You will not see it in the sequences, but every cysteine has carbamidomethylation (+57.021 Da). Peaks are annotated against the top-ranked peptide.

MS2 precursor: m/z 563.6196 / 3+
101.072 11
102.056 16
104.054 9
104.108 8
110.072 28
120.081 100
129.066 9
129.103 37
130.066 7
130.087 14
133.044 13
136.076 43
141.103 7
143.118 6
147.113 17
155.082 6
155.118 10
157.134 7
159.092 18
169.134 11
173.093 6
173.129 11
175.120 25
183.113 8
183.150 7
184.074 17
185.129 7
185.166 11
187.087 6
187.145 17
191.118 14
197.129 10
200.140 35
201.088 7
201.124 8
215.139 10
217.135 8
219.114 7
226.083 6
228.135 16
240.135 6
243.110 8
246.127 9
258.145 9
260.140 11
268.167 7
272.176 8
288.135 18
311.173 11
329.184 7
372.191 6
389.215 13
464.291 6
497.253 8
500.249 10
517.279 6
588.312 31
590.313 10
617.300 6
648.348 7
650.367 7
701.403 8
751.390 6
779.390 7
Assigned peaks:
mz,ion
101.072,Q immonium
102.056,E immonium
129.103,y1-H2O
130.087,y1-NH3
133.044,C(cam) immonium
147.113,y1
159.092,W immonium
200.140,a2
228.135,b2
258.145,y2-NH3
311.173,b3-H2O
329.184,b3
372.191,y3-NH3
389.215,y3
497.253,b4-H2O
500.249,y4-NH3
517.279,y4
588.312,y5
701.403,y6
779.390,y13-NH3²⁺
Likeliest peptide: NITWIAECIAQNQK
P(correct): 99%
Other contenders: none in contention
Molecular formula: C73H117N21O23S | Share of listed intensity explained: 35% | Backbone bonds with an ion: 7 of 13 | Source protein: V-type proton ATPase subunit d (vma-6, P53659) | Organism: Neurospora crassa | Residues the ladder does not order: N1-I2, W4-C8, N12-Q13

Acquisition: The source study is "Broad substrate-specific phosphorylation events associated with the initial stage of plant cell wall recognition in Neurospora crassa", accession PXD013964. Sample: Neurospora crassa. Sample conditions: strain: FGSC 2489; genotype: wild type; medium: Vogel's salts, pre-grown on 2% sucrose; treatment: cellobiose; dose: 0.5%; time: 2 minute. Proteins were cut into peptides with trypsin. The instrument in this experiment was Q Exactive.